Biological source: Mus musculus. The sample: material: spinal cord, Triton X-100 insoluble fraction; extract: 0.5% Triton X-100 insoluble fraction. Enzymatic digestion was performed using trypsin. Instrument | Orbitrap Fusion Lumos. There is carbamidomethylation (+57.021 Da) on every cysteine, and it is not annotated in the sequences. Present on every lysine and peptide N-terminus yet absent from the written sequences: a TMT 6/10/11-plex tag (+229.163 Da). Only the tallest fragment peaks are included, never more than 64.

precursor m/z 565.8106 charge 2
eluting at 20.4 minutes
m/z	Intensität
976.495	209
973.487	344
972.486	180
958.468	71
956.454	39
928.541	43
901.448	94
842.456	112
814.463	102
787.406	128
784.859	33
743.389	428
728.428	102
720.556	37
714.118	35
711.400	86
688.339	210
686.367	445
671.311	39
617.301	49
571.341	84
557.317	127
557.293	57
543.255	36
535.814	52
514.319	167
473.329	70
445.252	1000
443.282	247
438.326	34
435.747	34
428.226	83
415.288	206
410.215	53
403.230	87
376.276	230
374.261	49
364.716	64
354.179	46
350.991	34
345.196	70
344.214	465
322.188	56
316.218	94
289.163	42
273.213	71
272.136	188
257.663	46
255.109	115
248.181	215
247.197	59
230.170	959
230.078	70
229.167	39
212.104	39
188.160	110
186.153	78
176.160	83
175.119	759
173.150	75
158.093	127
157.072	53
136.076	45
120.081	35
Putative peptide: NVAGDGVNR, probability 0.99
Mods: only the fixed ones | Elemental formula: C43[13C]4H80N15[15N]O16 | Precursor error: +2.1 ppm | Share of listed intensity explained: 65% | Backbone bonds with an ion: 8 of 8 | Protein match: Rabphilin-3A (Rph3a, P47708) | Position in protein: 85-93 | Organism: Mus musculus | Stretches of unproven order: none
Ion assignments:
y1-NH3 158.093
y1 175.119
int. GDG 230.078
tag ion 230.170
y2-NH3 272.136
y2 289.163
a1 316.218
b1 344.214
a2 415.288
y4-NH3 428.226
b2 443.282
y4 445.252
b3 514.319
y5-NH3 543.255
p-NH3 2+ 557.293
b4 571.341
y6 617.301
y7-NH3 671.311
b5 686.367
y7 688.339
b6 743.389
y8 787.406
a7 814.463
b7 842.456